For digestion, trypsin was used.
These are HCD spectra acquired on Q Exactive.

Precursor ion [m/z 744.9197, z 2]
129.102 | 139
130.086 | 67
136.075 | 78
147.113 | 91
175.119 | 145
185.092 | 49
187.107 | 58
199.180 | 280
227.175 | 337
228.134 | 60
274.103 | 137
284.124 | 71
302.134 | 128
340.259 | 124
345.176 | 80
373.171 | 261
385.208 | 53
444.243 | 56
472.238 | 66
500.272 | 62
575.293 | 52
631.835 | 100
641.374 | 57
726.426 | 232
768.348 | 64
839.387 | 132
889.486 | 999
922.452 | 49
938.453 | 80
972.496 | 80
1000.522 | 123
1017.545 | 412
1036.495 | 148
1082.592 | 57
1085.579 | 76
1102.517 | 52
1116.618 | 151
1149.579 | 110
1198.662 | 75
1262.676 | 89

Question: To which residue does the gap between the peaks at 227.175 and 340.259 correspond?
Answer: Observed difference: 113.084. Matching residue: leucine or isoleucine (L/I). Residue mass: 113.084.

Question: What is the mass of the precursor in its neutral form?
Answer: Neutral mass = 2 × (m/z − 1.00728) = 1487.825 Da.

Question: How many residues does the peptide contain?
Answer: 12 residues.

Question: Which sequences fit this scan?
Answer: ILLLNEM(ox)EKLEK
Match confidence: near certain, 99%

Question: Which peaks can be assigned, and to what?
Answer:
| m/z | ion |
|---|---|
| 227.18 | b2 |
| 199.18 | a2 |
| 1036.50 | y8 |
| 129.10 | y1-H2O |
| 340.26 | b3 |
| 1149.58 | y9 |
| 631.84 | y10^2 |
| 147.11 | y1 |
| 972.50 | b8 |
| 1085.58 | y9-CH4SO |
| 1198.66 | y10-CH4SO |
| 130.09 | y1-NH3 |
| 500.27 | internal-EKLE |
| 1082.59 | b9-H2O |
| 575.29 | y9^2 |
| 922.45 | y7 |
Probably co-isolated: VSDAVQPNNYLIR, 2+, precursor 744.89. Ions: y1 175.12, b2 187.11, b3 302.13, b4 373.17, b5 472.24, y7 889.49, y8 1017.55, y9 1116.62